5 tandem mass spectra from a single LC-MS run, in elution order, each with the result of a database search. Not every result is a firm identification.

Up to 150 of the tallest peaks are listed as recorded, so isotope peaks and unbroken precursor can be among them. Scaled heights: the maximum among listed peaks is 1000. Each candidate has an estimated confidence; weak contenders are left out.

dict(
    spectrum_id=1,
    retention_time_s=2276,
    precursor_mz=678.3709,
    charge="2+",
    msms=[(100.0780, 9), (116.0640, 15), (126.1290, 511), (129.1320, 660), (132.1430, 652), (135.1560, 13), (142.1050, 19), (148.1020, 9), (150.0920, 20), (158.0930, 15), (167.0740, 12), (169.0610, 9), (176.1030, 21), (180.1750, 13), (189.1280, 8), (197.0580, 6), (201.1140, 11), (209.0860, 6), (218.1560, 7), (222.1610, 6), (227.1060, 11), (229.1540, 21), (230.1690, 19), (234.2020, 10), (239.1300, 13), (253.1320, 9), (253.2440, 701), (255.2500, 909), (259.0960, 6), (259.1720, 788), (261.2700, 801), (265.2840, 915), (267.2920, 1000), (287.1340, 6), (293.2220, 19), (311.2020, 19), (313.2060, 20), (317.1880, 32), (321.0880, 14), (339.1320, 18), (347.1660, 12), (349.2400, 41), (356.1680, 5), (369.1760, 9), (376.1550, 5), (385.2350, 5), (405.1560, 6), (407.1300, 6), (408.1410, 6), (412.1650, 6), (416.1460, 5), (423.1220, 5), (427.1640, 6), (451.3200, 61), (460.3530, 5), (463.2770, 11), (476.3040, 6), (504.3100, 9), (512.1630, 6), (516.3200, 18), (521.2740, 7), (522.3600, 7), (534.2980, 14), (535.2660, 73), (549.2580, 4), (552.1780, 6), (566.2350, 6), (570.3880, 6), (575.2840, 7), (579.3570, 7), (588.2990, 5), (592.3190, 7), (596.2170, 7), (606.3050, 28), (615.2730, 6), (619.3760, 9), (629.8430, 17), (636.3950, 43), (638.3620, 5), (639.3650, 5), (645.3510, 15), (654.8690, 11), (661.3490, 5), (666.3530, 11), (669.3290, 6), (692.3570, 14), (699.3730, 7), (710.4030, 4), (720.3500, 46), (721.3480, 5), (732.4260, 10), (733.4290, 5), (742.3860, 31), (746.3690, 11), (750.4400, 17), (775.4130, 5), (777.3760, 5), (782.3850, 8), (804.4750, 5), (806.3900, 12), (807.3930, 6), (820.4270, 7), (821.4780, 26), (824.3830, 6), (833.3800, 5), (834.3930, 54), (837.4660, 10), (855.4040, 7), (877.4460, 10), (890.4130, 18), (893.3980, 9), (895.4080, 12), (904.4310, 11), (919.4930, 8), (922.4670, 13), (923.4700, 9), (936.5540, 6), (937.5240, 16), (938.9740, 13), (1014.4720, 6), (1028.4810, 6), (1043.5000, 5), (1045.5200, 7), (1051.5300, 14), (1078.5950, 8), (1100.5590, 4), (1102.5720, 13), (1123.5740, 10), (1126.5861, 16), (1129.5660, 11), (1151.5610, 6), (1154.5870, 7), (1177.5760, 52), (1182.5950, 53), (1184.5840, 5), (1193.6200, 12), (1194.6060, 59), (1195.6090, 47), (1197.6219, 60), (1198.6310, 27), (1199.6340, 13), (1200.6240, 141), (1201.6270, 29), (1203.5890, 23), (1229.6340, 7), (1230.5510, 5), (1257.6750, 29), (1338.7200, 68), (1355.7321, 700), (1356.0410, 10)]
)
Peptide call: (+304.21)-DDANNAK(+304.21)
Confidence in the match: fair
Ion assignments: 126.1290 reporter, 129.1320 reporter, 132.1430 reporter, 135.1560 reporter, 451.3200 y1, 522.3600 y2, 535.2660 b2, 588.2990 b3-H2O, 606.3050 b3, 619.3760 y3-NH3, 636.3950 y3, 692.3570 a4, 720.3500 b4, 721.3480 b4 isotope, 732.4260 y4-H2O, 733.4290 y4-H2O isotope, 750.4400 y4, 806.3900 a5, 807.3930 a5 isotope, 821.4780 y5, 834.3930 b5, 919.4930 y6-NH3, 1355.7321 precursor

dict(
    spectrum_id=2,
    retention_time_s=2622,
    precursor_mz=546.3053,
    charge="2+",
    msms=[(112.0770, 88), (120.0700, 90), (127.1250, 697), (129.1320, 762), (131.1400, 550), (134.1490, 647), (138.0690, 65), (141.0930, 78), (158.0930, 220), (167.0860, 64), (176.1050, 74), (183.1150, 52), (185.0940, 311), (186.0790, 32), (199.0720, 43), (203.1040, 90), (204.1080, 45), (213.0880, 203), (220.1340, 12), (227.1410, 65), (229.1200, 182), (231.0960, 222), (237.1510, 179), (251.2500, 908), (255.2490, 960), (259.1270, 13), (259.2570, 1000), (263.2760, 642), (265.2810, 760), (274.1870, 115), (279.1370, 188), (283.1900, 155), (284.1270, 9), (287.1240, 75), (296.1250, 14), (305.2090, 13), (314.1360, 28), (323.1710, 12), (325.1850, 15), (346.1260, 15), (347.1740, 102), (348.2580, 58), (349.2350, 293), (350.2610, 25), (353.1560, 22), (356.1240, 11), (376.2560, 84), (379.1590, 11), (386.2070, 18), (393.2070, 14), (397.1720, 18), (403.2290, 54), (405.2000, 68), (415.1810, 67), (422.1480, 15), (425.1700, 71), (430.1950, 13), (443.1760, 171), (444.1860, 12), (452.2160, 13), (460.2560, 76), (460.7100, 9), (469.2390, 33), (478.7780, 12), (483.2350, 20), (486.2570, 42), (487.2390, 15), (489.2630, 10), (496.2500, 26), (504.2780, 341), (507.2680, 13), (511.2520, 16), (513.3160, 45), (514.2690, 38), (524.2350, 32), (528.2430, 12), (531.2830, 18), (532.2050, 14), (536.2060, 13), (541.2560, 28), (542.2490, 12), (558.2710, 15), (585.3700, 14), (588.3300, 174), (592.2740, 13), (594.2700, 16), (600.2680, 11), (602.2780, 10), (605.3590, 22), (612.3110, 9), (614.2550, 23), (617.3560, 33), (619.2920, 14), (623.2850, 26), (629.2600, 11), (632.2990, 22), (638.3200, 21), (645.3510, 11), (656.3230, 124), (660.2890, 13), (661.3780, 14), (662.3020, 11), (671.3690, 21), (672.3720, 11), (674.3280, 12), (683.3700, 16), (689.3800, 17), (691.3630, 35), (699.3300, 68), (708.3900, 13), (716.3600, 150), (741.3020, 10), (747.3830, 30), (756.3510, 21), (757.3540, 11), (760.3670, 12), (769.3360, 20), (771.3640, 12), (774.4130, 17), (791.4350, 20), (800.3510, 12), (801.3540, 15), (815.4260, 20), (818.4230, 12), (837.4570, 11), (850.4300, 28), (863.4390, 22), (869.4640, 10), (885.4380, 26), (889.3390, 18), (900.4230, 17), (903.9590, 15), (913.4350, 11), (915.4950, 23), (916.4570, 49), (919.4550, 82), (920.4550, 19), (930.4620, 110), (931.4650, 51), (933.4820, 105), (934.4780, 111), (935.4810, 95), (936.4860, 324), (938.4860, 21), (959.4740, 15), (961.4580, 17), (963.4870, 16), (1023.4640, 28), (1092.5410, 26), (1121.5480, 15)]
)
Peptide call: (+304.21)-APDTEVR
Confidence in the match: tentative
Ion assignments: 127.1250 reporter, 129.1320 reporter, 131.1400 reporter, 134.1490 reporter, 158.0930 y1-NH3, 274.1870 y2, 348.2580 a1, 376.2560 b1, 386.2070 y3-NH3, 403.2290 y3, 504.2780 y4, 588.3300 b3, 602.2780 y5-NH3, 671.3690 b4-H2O, 672.3720 b4-H2O isotope, 689.3800 b4, 699.3300 y6-NH3, 716.3600 y6, 818.4230 b5

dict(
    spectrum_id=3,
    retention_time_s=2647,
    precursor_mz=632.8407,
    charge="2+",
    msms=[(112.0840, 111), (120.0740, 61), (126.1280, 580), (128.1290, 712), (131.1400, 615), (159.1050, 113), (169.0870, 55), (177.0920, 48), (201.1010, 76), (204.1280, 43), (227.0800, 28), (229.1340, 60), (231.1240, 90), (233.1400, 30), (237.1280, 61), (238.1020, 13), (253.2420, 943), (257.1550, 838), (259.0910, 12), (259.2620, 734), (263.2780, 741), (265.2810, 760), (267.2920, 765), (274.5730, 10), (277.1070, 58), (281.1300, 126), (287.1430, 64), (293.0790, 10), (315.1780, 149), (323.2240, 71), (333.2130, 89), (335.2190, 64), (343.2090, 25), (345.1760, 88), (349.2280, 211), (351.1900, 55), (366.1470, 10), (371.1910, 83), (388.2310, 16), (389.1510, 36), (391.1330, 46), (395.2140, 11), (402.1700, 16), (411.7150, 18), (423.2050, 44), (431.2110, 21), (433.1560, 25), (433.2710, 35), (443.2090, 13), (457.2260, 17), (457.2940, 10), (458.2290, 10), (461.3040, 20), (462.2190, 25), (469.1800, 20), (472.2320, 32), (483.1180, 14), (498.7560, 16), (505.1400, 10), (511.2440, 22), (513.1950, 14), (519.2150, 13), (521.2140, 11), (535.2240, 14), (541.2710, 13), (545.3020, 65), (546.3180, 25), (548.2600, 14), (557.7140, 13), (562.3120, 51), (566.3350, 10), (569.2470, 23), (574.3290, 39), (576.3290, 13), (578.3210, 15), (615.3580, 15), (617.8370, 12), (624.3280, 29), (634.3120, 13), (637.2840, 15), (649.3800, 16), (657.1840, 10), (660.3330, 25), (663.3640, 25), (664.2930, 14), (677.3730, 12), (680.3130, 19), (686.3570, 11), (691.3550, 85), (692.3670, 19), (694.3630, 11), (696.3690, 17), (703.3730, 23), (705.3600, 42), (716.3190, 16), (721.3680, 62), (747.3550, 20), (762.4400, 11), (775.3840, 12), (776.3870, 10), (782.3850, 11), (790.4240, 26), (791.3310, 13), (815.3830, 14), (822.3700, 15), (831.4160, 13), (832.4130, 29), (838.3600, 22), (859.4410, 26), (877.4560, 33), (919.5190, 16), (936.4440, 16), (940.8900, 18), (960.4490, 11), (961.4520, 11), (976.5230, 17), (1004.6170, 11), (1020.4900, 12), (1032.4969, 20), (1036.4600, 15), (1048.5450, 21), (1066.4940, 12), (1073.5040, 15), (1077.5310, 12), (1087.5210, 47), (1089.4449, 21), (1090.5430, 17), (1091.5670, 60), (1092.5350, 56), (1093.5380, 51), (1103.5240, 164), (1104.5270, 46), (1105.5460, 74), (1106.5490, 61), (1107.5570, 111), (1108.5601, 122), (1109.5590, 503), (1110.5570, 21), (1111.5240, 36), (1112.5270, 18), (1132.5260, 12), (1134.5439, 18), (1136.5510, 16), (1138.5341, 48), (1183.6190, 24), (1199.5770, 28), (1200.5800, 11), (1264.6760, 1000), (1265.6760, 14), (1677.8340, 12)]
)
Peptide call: (+304.21)-QEEVSVNR
Confidence in the match: fair
Ion assignments: 126.1280 reporter, 128.1290 reporter, 131.1400 reporter, 388.2310 y3, 433.2710 b1, 562.3120 b2, 574.3290 y5, 624.3280 precursor-NH3++, 663.3640 a3, 691.3550 b3, 703.3730 y6, 790.4240 b4, 815.3830 y7-NH3, 832.4130 y7, 859.4410 b5-H2O, 877.4560 b5, 976.5230 b6, 1264.6760 precursor, 1265.6760 precursor isotope

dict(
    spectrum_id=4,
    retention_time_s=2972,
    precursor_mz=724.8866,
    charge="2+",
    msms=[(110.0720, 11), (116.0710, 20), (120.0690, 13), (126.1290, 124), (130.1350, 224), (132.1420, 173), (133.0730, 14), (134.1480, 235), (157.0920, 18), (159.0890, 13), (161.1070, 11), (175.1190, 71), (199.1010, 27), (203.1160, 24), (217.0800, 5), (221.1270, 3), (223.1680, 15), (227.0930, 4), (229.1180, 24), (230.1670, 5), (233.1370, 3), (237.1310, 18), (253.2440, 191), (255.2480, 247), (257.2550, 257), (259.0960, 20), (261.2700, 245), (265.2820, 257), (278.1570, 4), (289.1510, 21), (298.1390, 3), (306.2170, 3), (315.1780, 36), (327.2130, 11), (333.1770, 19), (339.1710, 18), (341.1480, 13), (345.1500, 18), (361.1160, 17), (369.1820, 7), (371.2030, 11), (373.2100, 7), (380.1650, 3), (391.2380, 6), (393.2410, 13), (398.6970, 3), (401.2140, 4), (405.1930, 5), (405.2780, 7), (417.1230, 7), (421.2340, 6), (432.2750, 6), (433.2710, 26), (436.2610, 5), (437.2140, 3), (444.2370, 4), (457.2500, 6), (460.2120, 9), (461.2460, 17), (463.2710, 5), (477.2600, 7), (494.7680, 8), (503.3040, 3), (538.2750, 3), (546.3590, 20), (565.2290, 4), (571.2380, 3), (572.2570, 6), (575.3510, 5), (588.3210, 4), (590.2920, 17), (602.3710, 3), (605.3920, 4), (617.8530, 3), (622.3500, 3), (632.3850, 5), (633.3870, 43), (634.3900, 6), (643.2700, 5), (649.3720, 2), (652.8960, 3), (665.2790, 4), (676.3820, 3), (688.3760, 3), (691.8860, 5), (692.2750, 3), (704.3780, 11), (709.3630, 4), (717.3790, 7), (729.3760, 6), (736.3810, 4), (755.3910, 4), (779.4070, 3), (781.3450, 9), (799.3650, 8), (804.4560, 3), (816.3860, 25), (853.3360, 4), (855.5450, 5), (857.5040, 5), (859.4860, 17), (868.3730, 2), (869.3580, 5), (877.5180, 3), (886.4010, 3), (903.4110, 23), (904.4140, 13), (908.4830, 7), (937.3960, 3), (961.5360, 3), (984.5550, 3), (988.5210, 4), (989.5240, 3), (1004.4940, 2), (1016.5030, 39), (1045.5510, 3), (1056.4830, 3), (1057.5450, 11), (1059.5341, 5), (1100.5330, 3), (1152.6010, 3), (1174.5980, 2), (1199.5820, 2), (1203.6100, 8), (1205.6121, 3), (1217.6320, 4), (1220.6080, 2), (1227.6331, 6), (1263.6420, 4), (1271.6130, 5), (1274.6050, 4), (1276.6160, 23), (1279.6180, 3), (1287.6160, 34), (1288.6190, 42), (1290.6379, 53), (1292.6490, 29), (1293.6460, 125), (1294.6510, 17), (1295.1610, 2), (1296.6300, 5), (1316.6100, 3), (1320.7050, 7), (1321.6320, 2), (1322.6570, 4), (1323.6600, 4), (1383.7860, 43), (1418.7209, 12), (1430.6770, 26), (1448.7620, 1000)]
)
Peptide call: (+304.21)-QLSPEESQAR
Confidence in the match: good
Precursor error: -0.4 ppm
Stretches of unproven order: P4-E5, S7-Q8
Ion assignments: 126.1290 reporter, 130.1350 reporter, 132.1420 reporter, 134.1480 reporter, 175.1190 y1, 405.2780 a1, 433.2710 b1, 461.2460 y4, 546.3590 b2, 590.2920 y5, 605.3920 a3, 633.3870 b3, 634.3900 b3 isotope, 799.3650 y7-NH3, 816.3860 y7, 859.4860 b5, 886.4010 y8-NH3, 903.4110 y8, 904.4140 y8 isotope, 988.5210 b6, 989.5240 b6 isotope, 1016.5030 y9, 1057.5450 b7-H2O, 1203.6100 b8, 1448.7620 precursor

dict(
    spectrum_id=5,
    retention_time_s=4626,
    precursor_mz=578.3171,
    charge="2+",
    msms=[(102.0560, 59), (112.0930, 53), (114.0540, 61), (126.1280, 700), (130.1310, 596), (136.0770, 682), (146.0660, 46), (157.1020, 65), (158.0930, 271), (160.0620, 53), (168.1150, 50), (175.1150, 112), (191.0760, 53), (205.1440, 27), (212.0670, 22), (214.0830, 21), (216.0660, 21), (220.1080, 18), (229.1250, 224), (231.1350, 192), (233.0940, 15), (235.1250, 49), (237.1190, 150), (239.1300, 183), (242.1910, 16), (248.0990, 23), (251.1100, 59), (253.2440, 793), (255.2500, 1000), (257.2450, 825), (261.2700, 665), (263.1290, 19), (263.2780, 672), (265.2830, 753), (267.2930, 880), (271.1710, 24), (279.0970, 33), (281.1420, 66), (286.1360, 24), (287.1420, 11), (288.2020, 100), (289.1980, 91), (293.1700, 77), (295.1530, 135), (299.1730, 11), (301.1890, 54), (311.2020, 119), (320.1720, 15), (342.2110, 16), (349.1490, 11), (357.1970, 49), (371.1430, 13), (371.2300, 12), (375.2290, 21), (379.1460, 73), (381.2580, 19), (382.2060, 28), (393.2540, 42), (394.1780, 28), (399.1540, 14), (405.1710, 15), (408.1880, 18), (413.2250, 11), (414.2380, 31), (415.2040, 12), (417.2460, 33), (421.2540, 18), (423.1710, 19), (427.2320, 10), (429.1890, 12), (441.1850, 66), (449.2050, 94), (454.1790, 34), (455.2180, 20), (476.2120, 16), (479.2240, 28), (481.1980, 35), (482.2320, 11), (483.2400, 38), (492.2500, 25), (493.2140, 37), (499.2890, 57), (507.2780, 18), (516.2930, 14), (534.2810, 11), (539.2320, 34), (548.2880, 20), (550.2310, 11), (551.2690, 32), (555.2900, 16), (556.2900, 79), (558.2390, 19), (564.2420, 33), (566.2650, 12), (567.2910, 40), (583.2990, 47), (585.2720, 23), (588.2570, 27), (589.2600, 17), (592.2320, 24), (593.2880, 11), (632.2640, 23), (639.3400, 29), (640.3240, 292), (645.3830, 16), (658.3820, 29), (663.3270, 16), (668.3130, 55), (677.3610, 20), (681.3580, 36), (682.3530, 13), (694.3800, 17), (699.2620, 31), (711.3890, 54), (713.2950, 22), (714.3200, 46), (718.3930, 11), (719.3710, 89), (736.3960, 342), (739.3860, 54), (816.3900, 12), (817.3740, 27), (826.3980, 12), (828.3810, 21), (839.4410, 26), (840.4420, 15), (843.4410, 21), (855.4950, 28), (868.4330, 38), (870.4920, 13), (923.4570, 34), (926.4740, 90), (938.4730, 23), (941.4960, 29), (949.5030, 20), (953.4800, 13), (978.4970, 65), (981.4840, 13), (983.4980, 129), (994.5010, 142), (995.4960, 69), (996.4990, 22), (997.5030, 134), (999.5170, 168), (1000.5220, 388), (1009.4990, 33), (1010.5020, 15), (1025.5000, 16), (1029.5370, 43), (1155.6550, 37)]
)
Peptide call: (+304.21)-DYGVELR
Confidence in the match: fair
Ion assignments: 102.0560 immonium E, 126.1280 reporter, 130.1310 reporter, 136.0770 immonium Y, 158.0930 y1-NH3, 288.2020 y2, 417.2460 y3, 499.2890 y4-NH3, 583.2990 b2, 640.3240 b3, 719.3710 y6-NH3, 736.3960 y6, 739.3860 b4, 840.4420 a5, 868.4330 b5

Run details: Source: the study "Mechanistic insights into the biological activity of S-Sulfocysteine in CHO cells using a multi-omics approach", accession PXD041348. Organism: Cricetulus griseus. Recorded for this sample: run type: fraction series; strain: CHO-K1 GS; material: cells; extract: tryptic peptides, high pH reversed-phase fraction; fraction: fraction 1. The protease here was trypsin. Instrument used: timsTOF Pro.